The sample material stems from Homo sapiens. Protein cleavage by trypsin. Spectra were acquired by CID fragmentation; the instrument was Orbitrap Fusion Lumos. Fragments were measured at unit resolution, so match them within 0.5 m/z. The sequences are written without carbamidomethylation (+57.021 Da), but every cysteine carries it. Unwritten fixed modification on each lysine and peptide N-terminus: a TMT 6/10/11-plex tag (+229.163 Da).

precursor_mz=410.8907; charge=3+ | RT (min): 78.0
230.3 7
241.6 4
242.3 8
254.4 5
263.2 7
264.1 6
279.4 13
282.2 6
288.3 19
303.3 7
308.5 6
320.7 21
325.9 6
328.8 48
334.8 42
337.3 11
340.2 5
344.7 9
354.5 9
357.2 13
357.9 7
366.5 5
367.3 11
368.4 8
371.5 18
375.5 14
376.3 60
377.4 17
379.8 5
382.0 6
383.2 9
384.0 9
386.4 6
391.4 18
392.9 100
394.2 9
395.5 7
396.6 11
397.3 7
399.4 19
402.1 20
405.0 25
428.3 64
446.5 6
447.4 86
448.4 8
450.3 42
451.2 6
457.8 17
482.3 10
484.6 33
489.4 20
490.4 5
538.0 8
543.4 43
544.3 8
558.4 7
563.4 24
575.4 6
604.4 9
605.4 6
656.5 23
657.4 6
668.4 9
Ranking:
  HDWLFQR - probable, 90%
Modifications: only the fixed ones | Share of listed intensity explained: 20% | Species: Homo sapiens | Observed mass: 1229.650 Da
Annotated peaks: 282.2 -> y4^2 | 303.3 -> y2 | 334.8 -> b3^2 | 367.3 -> b1 | 375.5 -> y5^2 | 391.4 -> b4^2 | 405.0 -> p-H2O^3 | 450.3 -> y3 | 451.2 -> y3 M+1 | 482.3 -> b2 | 563.4 -> y4 | 668.4 -> b3